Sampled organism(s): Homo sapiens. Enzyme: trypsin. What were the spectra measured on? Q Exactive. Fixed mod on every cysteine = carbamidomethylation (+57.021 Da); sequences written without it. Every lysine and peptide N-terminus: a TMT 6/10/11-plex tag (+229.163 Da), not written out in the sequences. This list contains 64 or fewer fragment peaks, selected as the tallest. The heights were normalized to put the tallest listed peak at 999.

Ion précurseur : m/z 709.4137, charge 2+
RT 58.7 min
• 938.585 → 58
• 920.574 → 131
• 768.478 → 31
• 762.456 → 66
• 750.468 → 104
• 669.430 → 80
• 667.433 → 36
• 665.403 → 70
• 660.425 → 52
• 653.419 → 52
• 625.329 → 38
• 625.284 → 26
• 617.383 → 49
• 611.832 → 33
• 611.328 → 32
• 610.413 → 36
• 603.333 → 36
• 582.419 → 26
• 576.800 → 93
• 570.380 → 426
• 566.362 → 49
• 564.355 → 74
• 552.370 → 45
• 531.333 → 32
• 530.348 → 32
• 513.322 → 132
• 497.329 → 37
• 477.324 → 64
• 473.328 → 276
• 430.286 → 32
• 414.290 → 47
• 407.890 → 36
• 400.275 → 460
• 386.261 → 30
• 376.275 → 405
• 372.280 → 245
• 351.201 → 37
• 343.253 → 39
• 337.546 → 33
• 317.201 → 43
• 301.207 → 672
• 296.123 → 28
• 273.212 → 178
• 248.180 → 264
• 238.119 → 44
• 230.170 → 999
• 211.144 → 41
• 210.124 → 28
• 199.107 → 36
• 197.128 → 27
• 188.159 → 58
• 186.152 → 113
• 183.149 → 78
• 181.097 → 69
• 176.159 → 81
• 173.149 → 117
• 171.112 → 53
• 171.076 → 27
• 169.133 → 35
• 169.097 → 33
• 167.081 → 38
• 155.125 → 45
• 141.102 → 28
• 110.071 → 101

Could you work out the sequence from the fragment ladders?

Taking the precursor at m/z 709.4137 with its charge of 2+, we get a neutral mass of 1416.813 Da.

y ions, from the C-terminus, starting at water plus a proton (19.018):
y1 376.275: +357.257 = K(+229.16)
y2 473.328: +97.053 = P
y3 570.380: +97.052 = P
Last y -> MH+ (whole peptide): 847.44 = an open gap

With a proton (1.007) as the starting point, the b ladder from the N-terminus reads:
b1 301.207: +300.200 = A with the terminal +229.16
b2 400.275: +99.068 = V
b3 497.329: +97.054 = P
b4 610.413: +113.084 = L/I
b5 667.433: +57.020 = G

The complement of y 570.380 lies 181.01 from b 667.433: T(+79.97)

The matching peptide is AVPIGT(+79.97)PPK; 1416.815 Da is its calculated mass. Note that the steps do not separate L from I.

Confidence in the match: very high
Assignments:
  169.13 internal VP-CO
  171.11 internal IG
  183.15 internal PI-CO
  197.13 internal VP
  211.14 internal PI
  230.17 intact tag
  273.21 a1
  301.21 b1
  372.28 a2
  376.28 y1
  400.28 b2
  473.33 y2
  497.33 b3
  552.37 y3-H2O
  570.38 y3
  582.42 a4
  610.41 b4
  653.42 y4-H3PO4
  660.43 prec-H3PO4++
  667.43 b5
  750.47 b6-H3PO4
  920.57 y7-H3PO4